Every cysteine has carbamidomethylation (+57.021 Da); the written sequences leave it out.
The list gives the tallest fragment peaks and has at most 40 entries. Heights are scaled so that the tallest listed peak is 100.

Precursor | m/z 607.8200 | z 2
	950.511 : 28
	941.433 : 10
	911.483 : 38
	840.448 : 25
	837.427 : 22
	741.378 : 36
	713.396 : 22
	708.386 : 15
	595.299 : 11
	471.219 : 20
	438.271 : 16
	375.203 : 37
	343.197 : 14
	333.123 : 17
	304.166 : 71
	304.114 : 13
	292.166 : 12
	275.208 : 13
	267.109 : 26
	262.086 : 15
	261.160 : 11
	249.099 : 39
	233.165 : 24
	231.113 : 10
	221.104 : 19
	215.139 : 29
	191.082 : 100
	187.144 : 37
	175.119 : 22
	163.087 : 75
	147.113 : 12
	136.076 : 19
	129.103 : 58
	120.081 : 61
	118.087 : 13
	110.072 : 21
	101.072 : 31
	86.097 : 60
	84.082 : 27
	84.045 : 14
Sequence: [Carbamyl]-FLAVSTDYKK (confidence 0.90)
Modified residues: carbamylation on the N-terminus; Theoretical neutral mass: 1213.6343 Da; Error: -7.3 ppm; Intensity explained: 59%; Order not fixed by the main ion series: S5-D7
Annotated peaks: y1 (147.113); y2 (275.208); y3 (438.271); y6 (741.378); y7 (840.448); y8 (911.483); b1 (191.082); b2 (304.166); b3 (375.203); y1-H2O (129.103); a1 (163.087); YK internal (292.166); STD internal (304.114); imm. K-NH3 (84.082); imm. L/I (86.097); imm. F (120.081); imm. Y (136.076)

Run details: Organism of origin: Homo sapiens. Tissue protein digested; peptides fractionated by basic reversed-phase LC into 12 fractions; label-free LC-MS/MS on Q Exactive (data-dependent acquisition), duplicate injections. Recorded for this sample: material: lung tissue; clinical group: lung squamous cell carcinoma tumor; method: label-free LC-MS/MS, Q Exactive, basic reversed-phase fractionation; fraction: bRPLC fraction 10. Proteolytic enzyme: trypsin. The spectra were recorded with HCD fragmentation.